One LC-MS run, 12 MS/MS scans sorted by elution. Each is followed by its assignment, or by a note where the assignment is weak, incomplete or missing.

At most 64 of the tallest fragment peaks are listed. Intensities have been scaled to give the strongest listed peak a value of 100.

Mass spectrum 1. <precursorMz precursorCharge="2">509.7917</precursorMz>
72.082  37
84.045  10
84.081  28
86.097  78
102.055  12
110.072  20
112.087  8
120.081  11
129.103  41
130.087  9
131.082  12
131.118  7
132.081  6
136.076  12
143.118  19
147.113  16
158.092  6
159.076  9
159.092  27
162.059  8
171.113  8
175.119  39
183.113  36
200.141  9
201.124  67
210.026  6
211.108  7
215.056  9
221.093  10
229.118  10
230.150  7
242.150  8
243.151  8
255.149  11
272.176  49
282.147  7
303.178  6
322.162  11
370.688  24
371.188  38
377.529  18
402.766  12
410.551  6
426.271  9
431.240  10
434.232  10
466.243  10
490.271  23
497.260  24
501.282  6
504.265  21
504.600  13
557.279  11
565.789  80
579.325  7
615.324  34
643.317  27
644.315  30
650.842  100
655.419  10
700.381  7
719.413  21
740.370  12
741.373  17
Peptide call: WITKPVM(+15.99)K - 35%
Interpreted peaks: 147.11 y1 +K | 490.27 y4 +PVM(+15.99) | 719.41 y6 +TK | 129.10 y1-H2O | 130.09 y1-NH3 | 230.15 y2-CH4SO | 426.27 y4-CH4SO | 272.18 a2 | 501.28 precursor-NH3²⁺ | 72.08 imm V | 84.08 imm K-NH3 | 86.10 imm L/I | 159.09 imm W

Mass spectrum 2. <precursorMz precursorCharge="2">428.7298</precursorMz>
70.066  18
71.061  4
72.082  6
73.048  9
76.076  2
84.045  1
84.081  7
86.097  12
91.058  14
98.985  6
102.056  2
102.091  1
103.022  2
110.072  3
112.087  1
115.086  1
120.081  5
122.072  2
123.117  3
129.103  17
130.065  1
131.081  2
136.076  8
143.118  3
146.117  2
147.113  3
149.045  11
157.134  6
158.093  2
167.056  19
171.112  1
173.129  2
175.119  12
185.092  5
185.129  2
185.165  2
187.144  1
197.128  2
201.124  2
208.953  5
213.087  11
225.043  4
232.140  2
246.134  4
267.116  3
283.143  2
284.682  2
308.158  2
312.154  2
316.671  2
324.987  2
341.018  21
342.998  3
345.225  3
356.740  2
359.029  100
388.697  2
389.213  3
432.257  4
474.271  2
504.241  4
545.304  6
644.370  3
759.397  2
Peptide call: PDVAEAVR - 90%
Interpreted peaks: 175.12 y1 +R | 345.23 y3 +AV | 474.27 y4 +E | 545.30 y5 +A | 644.37 y6 +V | 759.40 y7 +D | 213.09 b2 +PD | 312.15 b3 +V | 158.09 y1-NH3 | 185.09 a2 | 70.07 imm P | 72.08 imm V | 84.05 imm E-H2O | 102.06 imm E | 112.09 imm R-NH3

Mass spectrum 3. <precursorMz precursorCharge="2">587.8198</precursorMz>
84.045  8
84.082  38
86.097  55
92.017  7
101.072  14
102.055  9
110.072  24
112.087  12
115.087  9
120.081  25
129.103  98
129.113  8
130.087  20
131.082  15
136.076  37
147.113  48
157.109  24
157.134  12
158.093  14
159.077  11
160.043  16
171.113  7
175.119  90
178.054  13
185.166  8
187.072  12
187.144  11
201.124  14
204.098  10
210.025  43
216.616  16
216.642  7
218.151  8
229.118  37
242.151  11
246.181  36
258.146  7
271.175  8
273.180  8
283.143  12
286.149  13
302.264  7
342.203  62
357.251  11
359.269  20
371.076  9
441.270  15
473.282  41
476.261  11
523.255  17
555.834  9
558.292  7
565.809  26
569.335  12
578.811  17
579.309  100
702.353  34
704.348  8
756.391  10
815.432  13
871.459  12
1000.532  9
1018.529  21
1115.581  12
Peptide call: RFATPELGQR - 99%
Interpreted peaks: 175.12 y1 +R | 473.28 y4 +LGQ | 871.46 y8 | 1018.53 y9 +F | 476.26 b4 | 702.35 b6 +PE | 815.43 b7 +L | 1000.53 b9 +GQ | 157.11 y1-H2O | 158.09 y1-NH3 | 286.15 y2-NH3 | 129.11 a1 | 578.81 precursor-H2O²⁺ | 579.31 precursor-NH3²⁺ | 84.05 imm E-H2O | 86.10 imm L/I | 101.07 imm Q | 102.06 imm E | 112.09 imm R-NH3 | 120.08 imm F

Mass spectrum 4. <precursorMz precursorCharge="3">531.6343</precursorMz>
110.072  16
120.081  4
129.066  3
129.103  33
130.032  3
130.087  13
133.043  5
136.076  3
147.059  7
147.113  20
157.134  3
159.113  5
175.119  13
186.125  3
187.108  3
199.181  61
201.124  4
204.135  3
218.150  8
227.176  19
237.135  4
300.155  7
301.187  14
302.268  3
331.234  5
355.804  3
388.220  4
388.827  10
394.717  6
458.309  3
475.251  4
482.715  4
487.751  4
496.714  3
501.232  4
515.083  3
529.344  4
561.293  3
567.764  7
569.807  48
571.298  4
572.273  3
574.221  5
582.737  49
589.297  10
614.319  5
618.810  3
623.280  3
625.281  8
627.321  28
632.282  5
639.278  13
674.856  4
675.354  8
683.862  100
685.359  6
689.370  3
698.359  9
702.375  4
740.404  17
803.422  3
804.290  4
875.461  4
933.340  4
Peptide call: LILDGQRVPTSHTR - 90%
Interpreted peaks: 175.12 y1 +R | 698.36 y6 | 569.81 y10²⁺ | 627.32 y11²⁺ +D | 683.86 y12²⁺ +L | 740.40 y13²⁺ +I | 227.18 b2 +LI | 561.29 y10-NH3²⁺ | 618.81 y11-NH3²⁺ | 674.86 y12-H2O²⁺ | 675.35 y12-NH3²⁺ | 199.18 a2 | 110.07 imm H

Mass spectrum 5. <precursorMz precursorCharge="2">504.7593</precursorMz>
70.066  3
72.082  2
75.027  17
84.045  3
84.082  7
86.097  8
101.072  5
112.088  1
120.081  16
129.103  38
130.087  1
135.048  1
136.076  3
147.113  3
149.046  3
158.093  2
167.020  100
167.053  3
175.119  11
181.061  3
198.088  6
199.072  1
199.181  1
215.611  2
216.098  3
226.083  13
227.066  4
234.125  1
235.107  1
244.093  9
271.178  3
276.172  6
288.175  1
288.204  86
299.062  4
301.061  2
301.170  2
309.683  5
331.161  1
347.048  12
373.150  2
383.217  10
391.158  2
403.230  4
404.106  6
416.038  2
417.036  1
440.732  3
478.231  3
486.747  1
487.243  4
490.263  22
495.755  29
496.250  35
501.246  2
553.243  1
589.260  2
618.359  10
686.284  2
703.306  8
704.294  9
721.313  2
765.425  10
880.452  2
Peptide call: QDFKSDLR - 99%
Interpreted peaks: 175.12 y1 +R | 288.20 y2 +L | 403.23 y3 +D | 490.26 y4 +S | 618.36 y5 +K | 309.68 y5²⁺ | 765.43 y6 +F | 383.22 y6²⁺ | 880.45 y7 +D | 440.73 y7²⁺ | 244.09 b2 +QD | 391.16 b3 +F | 721.31 b6 +KSD | 158.09 y1-NH3 | 271.18 y2-NH3 | 301.17 y5-NH3²⁺ | 226.08 b2-H2O | 227.07 b2-NH3 | 373.15 b3-H2O | 501.25 b4-H2O | 589.26 b5-NH3 | 703.31 b6-H2O | 704.29 b6-NH3 | 101.07 a1 | 216.10 a2 | 495.76 precursor-H2O²⁺ | 496.25 precursor-NH3²⁺ | 276.17 internal FK | 331.16 internal KSD | 478.23 internal DFKS | 84.05 imm Q-NH3 | 84.08 imm K-NH3 | 86.10 imm L/I | 112.09 imm R-NH3 | 120.08 imm F

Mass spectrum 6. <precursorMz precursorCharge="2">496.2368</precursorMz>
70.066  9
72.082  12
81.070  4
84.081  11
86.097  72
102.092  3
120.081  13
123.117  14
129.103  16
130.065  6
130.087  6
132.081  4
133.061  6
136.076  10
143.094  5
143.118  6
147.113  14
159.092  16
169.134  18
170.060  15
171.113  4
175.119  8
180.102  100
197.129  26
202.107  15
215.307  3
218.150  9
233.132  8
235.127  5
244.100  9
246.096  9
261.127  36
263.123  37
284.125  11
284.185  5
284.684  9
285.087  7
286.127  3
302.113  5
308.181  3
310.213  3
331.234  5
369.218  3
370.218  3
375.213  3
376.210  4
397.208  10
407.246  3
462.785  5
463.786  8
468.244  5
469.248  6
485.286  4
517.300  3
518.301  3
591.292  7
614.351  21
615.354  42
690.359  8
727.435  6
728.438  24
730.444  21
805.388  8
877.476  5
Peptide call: WDVC(+71.04)LER - 65%
Interpreted peaks: 175.12 y1 +R | 591.29 y4 +C(+71.04)LE | 690.36 y5 +V | 805.39 y6 +D | 302.11 b2 +WD | 72.08 imm V | 86.10 imm L/I | 159.09 imm W

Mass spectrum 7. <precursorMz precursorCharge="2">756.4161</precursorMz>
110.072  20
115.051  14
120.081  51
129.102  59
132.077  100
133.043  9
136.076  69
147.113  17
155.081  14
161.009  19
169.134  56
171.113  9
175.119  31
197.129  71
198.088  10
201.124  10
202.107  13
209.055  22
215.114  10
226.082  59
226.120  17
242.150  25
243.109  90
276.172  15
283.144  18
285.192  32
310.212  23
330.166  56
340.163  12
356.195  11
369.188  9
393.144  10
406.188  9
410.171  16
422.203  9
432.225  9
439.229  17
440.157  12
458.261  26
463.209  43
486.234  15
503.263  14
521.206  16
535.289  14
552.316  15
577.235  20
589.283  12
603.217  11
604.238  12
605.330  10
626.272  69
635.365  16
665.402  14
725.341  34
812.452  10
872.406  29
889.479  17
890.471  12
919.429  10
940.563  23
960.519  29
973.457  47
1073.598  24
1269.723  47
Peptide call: NQPVIAGNLFKPVD - 99%
Interpreted peaks: 330.17 y3 +PVD | 458.26 y4 +K | 605.33 y5 +F | 889.48 y8 +GNL | 960.52 y9 +A | 1073.60 y10 +I | 1269.72 y12 +PV | 635.37 y12²⁺ | 243.11 b2 +NQ | 340.16 b3 +P | 439.23 b4 +V | 552.32 b5 +I | 226.08 b2-NH3 | 422.20 b4-NH3 | 535.29 b5-NH3 | 890.47 b9-NH3 | 215.11 a2 | 242.15 internal IAG | 310.21 internal PVI | 356.20 internal IAGN | 432.23 internal GNLF | 120.08 imm F

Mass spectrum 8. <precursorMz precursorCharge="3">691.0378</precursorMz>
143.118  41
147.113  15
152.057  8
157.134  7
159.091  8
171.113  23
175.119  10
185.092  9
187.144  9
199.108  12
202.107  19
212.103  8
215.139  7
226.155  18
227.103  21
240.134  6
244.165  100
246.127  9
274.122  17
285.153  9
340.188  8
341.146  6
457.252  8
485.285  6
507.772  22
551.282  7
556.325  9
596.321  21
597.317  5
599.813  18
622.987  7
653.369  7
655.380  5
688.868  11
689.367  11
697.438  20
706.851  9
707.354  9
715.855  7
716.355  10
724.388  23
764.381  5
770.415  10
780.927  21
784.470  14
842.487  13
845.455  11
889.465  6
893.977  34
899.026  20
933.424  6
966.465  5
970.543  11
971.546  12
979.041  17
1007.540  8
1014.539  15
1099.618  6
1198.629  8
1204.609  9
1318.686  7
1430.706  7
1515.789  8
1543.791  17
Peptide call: GLNPELAANFPRDFATIPK - 99%
Interpreted peaks: 147.11 y1 +K | 244.17 y2 +P | 688.87 y12²⁺ | 724.39 y13²⁺ +A | 780.93 y14²⁺ +L | 845.46 y15²⁺ +E | 893.98 y16²⁺ +P | 596.32 y16³⁺ | 1007.54 y18²⁺ +LN | 171.11 b2 +GL | 285.15 b3 +N | 226.16 y2-H2O | 143.12 a2 | 340.19 internal PEL | 341.15 internal NPE | 689.37 y12²⁺ M+1

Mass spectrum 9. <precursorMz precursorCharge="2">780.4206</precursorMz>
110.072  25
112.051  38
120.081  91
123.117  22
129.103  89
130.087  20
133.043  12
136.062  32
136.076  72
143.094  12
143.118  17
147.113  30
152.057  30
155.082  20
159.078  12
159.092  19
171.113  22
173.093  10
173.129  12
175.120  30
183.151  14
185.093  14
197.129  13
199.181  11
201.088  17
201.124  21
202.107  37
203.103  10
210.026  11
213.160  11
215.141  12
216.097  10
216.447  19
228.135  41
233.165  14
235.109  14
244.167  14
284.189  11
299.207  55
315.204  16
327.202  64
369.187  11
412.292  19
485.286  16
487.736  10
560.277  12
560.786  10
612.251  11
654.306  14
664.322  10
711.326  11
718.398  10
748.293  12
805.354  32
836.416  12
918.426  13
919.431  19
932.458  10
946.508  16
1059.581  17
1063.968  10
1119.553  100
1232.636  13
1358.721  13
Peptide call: GLGVIPGMVASFDPAK isolated at M+1 - 90%
Interpreted peaks: 147.11 y1 +K | 315.20 y3 +PA | 664.32 y6 +SFD | 1119.55 y11 | 560.28 y11²⁺ | 1232.64 y12 +I | 171.11 b2 +GL | 228.14 b3 +G | 327.20 b4 +V | 129.10 y1-H2O | 130.09 y1-NH3 | 201.12 y2-NH3 | 143.12 a2 | 299.21 a4 | 120.08 imm F

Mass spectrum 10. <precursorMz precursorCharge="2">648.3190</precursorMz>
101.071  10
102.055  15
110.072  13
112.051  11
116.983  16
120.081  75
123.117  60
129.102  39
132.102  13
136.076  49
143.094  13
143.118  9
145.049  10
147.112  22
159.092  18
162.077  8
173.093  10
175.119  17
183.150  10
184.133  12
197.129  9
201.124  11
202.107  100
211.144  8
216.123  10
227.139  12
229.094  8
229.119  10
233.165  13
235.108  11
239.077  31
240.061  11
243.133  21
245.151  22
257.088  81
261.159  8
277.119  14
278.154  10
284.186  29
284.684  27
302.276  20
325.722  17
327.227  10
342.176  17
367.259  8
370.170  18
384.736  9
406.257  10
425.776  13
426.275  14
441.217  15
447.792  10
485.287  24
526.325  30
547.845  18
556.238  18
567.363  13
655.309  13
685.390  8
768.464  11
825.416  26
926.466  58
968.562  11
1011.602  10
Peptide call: (+27.99)-NNITGLVDYMK - 85%
Interpreted peaks: 147.11 y1 +K | 278.15 y2 +M | 441.22 y3 +Y | 556.24 y4 +D | 655.31 y5 +V | 825.42 y7 +GL | 926.47 y8 +T | 257.09 b2 +(+27.99)-NN | 370.17 b3 +I | 129.10 y1-H2O | 239.08 b2-H2O | 240.06 b2-NH3 | 229.09 a2 | 342.18 a3 | 136.08 imm Y

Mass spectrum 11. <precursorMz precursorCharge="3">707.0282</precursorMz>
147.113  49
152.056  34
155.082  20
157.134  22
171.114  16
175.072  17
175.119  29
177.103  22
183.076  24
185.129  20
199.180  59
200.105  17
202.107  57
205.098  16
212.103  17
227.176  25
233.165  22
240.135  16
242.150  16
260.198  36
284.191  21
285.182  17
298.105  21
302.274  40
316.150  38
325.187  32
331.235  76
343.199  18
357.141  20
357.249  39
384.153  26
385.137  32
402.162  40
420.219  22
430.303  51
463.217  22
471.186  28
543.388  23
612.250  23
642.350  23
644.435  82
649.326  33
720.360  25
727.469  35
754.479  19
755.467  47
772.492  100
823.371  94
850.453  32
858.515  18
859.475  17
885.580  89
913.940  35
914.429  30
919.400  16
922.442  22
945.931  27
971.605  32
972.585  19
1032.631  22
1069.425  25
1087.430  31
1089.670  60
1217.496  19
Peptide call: QADSPGSNN(+0.98)GTGFLQTLVALK - 80% / QADSPGSN(+0.98)NGTGFLQTLVALK - 15%
Interpreted peaks, assuming the first: 147.11 y1 +K | 260.20 y2 +L | 331.24 y3 +A | 430.30 y4 +V | 543.39 y5 +L | 644.44 y6 +T | 772.49 y7 +Q | 885.58 y8 +L | 1089.67 y10 +GF | 200.11 b2 +QA | 402.16 b4 +DS | 1087.43 b12 | 754.48 y7-H2O | 755.47 y7-NH3 | 850.45 y17-H2O²⁺ | 183.08 b2-NH3 | 298.11 b3-NH3 | 384.15 b4-H2O | 385.14 b4-NH3 | 1069.43 b12-H2O | 155.08 internal PG | 157.13 internal AL-CO | 171.11 internal VA | 177.10 internal GF-CO | 185.13 internal AL | 205.10 internal GF | 242.15 internal LQ | 325.19 internal LQT-H2O | 343.20 internal LQT | 357.14 internal DSPG | 471.19 internal PGSNN(+0.98)

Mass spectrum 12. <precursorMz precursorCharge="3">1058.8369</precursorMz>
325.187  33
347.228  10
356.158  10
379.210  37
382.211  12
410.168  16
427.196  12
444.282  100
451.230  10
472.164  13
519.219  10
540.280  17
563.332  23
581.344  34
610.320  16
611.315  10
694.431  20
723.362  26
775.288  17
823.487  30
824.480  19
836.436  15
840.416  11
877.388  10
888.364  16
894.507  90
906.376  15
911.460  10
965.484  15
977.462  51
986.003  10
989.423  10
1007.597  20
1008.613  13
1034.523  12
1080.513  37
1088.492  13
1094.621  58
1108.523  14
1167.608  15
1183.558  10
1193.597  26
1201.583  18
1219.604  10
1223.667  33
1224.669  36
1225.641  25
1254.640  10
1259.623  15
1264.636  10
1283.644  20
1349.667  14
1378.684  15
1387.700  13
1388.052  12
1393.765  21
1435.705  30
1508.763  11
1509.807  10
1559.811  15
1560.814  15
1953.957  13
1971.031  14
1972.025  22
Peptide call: ITVPSDGDGYTIPSGNYGGGALDEIC(+57.02)AIGFR isolated at M+2 - 90%
Interpreted peaks: 379.21 y3 +GFR | 563.33 y5 +AI | 723.36 y6 +C(+57.02) | 836.44 y7 +I | 965.48 y8 +E | 1080.51 y9 +D | 1193.60 y10 +L | 1264.64 y11 +A | 1378.68 y13 +GG | 1435.71 y14 +G | 977.46 y19²⁺ | 1088.49 b11-H2O | 1201.58 b12-H2O | 356.16 internal PSGN | 519.22 internal PSGNY

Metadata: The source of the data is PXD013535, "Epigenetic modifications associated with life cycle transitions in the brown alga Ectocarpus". This sample is of Ectocarpus siliculosus origin. The study surveys histone post-translational modifications in the brown alga Ectocarpus by mass spectrometry of gel-purified histones. It combines this census with ChIP-seq and RNA-seq of sporophyte and gametophyte generations to relate histone marks to generation-biased gene expression. The deposited runs are identification runs. The sample: strain: Ec32; material: histones from isolated nuclei; extract: acid-extracted histones, SDS-PAGE gel band, protease digest. Enzyme: trypsin. The fragmentation method was HCD, and the measurements were made on Q Exactive HF-X.